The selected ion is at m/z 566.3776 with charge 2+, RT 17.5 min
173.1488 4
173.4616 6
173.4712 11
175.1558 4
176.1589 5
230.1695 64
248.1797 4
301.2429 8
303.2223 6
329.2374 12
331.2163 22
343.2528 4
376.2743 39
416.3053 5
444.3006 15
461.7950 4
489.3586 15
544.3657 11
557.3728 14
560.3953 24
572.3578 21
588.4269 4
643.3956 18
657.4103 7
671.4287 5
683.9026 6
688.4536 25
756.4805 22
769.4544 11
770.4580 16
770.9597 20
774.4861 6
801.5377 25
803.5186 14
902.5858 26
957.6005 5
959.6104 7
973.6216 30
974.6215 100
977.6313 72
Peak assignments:
230.1695	intact tag
301.2429	a1
329.2374	b1
376.2743	y1
557.3728	precursor-H2O^2
588.4269	y3
657.4103	b5
756.4805	b6
803.5186	y6
Best match: [+229.1629]-VGSALVK[+229.1629]
ID confidence: good
PTMs: a TMT 6/10/11-plex tag on the N-terminus and a TMT 6/10/11-plex tag on K7
Theoretical neutral mass: 1130.7429 Da
Error: -2.0 ppm
Taxon: Chaetomium thermophilum

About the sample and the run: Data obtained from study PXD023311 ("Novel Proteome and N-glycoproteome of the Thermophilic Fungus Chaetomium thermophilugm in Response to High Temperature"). Sample source (organism): Thermochaetoides thermophila. Recorded for this sample: strain: CGMCC 3.17990; material: mycelium; medium: CCM medium; time: 3 days growth; temperature: 30, 50 and 55 °C mixed in one TMT set; fraction: 4. Cleavage enzyme: trypsin. Data were collected with HCD fragmentation on Q Exactive Plus.